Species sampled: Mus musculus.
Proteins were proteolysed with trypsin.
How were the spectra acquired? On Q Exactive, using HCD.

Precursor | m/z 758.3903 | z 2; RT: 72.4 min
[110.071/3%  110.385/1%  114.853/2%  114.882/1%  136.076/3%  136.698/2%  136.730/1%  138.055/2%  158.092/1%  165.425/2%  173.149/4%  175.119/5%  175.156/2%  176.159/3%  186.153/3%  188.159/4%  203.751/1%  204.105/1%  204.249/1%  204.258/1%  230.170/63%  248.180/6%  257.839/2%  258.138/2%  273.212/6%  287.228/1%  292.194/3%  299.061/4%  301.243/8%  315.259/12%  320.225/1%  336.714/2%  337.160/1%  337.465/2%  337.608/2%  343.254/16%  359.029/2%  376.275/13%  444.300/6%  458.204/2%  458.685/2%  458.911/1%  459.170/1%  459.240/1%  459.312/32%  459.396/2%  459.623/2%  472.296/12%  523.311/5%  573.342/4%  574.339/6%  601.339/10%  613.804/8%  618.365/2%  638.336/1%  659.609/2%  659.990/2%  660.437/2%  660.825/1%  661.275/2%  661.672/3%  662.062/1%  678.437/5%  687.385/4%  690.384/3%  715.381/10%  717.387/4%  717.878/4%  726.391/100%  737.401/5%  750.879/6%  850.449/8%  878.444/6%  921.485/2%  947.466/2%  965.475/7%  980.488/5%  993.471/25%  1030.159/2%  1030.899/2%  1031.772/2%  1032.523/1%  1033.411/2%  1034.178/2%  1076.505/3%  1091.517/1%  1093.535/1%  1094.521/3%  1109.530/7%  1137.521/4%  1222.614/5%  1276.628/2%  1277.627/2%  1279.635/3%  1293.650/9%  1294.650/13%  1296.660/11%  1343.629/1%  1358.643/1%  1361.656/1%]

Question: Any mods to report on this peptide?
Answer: Yes. Mods: a TMT 6/10/11-plex tag on the N-terminus, oxidation on M7 and a TMT 6/10/11-plex tag on K8.

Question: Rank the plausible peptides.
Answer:
  (tmt)-LEENYDM(ox)K(tmt) | 99%

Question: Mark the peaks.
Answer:
136.076	immonium Y
230.170	cleaved tag
315.259	a1
343.254	b1
376.275	y1
444.300	a2
459.312	y2-CH4SO
472.296	b2
523.311	y2
573.342	a3
574.339	y3-CH4SO
601.339	b3
638.336	y3
687.385	a4
715.381	b4
726.391	p-CH4SO 2+
737.401	y4-CH4SO
850.449	a5
878.444	b5
965.475	a6
980.488	y6-CH4SO
993.471	b6
1076.505	b7-CH4SO
1109.530	y7-CH4SO